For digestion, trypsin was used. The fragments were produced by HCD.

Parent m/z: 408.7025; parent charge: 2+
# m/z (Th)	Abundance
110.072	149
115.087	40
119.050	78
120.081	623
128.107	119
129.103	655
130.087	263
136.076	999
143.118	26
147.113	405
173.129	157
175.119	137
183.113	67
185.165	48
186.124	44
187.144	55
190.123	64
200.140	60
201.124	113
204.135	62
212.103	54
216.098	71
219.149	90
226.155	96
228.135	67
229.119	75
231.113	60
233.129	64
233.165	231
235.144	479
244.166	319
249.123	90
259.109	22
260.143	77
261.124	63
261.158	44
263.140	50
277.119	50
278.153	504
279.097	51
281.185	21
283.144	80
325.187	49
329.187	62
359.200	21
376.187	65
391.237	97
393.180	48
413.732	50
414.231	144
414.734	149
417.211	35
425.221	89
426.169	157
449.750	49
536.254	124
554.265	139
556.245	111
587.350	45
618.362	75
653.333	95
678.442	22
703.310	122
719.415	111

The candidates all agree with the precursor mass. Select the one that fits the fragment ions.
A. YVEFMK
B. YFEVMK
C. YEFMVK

The answer is A. Compare the matched b and y ions: 6 for A, 3 for B and 2 for C.

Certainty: high
Fragment annotation: 147.113 y1, 278.153 y2, 425.221 y3, 554.265 y4, 653.333 y5, 263.140 b2, 129.103 y1-H2O, 130.087 y1-NH3, 260.143 y2-H2O, 261.124 y2-NH3, 536.254 y4-H2O, 235.144 a2, 201.124 int. VE-CO, 229.119 int. VE, 249.123 int. EF-CO, 259.109 int. EF-H2O, 277.119 int. EF, 376.187 int. VEF, 120.081 imm. F, 136.076 imm. Y